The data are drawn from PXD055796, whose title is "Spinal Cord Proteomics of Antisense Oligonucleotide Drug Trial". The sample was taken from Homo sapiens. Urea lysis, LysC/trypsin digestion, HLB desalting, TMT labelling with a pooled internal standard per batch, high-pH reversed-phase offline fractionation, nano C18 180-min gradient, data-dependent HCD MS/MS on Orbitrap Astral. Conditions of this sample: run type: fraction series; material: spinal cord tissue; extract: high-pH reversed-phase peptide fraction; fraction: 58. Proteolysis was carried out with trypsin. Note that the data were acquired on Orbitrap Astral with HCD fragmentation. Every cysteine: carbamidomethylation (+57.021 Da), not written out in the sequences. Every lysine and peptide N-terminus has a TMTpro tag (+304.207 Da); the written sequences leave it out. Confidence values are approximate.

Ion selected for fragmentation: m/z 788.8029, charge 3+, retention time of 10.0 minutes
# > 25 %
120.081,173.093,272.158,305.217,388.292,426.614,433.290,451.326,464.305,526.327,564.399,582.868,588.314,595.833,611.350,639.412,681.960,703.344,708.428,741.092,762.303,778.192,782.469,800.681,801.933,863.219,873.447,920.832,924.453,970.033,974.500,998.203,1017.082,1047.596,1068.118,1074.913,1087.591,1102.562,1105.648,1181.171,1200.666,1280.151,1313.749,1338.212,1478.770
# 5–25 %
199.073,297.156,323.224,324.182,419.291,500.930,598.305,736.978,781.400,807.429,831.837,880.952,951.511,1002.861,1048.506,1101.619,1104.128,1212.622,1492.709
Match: QKWLLLTGISAQQNR, probability 0.99
Precursor error: -2.8 ppm
Intensity explained: 29%
Backbone bonds with an ion: 7 of 14
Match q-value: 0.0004
Observed mass: 2363.387 Da
Identified fragments: internal LTG 272.16 | b2(2+) 433.29 | b3(2+) 526.33 | b4(2+) 582.87 | b5(2+) 639.41 | y6 703.34 | y8 873.45 | y9 974.50 | y10 1087.59 | y11 1200.67 | y12 1313.75